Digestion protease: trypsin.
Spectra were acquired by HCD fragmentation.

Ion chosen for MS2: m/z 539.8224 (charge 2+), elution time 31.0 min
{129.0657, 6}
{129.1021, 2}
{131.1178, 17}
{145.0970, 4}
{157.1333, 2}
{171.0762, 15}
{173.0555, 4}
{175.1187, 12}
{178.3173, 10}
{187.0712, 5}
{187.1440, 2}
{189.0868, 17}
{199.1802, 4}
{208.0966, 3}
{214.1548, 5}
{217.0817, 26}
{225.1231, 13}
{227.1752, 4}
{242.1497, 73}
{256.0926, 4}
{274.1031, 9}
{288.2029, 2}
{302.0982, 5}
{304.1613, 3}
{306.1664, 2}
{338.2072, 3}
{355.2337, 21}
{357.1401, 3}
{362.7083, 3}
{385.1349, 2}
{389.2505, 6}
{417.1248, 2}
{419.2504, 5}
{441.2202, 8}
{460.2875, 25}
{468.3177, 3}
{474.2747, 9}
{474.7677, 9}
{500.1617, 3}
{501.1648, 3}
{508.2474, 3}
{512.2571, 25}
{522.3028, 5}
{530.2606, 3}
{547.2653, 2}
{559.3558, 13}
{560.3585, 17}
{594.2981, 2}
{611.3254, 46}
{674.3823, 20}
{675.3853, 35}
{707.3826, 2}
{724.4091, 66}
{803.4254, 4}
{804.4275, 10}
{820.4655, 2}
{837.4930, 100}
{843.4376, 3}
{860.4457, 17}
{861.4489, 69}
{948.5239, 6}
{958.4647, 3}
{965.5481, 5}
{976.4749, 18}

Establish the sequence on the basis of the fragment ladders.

The precursor has m/z 539.8224 and charge 2+, which gives a neutral mass of 1077.630 Da.

With water plus a proton (19.018) as the starting point, the y ladder from the C-terminus reads:
y1 175.1187: +156.1009 = R
y2 304.1613: +129.0426 = E
y3 441.2202: +137.0589 = H
y4 512.2571: +71.0369 = A
y5 611.3254: +99.0683 = V
y6 724.4091: +113.0837 = L/I
y7 837.4930: +113.0839 = L/I
y8 965.5481: +128.0551 = Q
Subtracting the last y ion from MH+: 113.09 = L/I

We read the b series from the N-terminus, starting from a proton (1.007):
b2 242.1497: +241.1424 = possibly L/I + Q (order not shown)
b3 355.2337: +113.0840 = L/I
b4 468.3177: +113.0840 = L/I

Spectrum assigned to LQIIVAHER (calc. 1077.629 Da). These steps cannot tell L from I.

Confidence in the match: high
Matched peaks: 175.12 is y_1; 199.18 is int(II-CO); 214.15 is a_2; 225.12 is b_2-NH3; 227.18 is int(II); 242.15 is b_2; 304.16 is y_2; 306.17 is y_5²⁺; 338.21 is b_3-NH3; 355.23 is b_3; 362.71 is y_6²⁺; 419.25 is y_7²⁺; 441.22 is y_3; 468.32 is b_4; 474.27 is y_8-H2O²⁺; 474.77 is y_8-NH3²⁺; 512.26 is y_4; 594.30 is y_5-NH3; 611.33 is y_5; 707.38 is y_6-NH3; 724.41 is y_6; 820.47 is y_7-NH3; 837.49 is y_7; 948.52 is y_8-NH3; 965.55 is y_8
Probable co-eluting peptide: TDGEDVATLR, 2+, precursor 538.77. Ions: 217.08 is b_2; 274.10 is b_3; 288.20 is y_2; 389.25 is y_3; 460.29 is y_4; 559.36 is y_5; 674.38 is y_6; 803.43 is y_7; 860.45 is y_8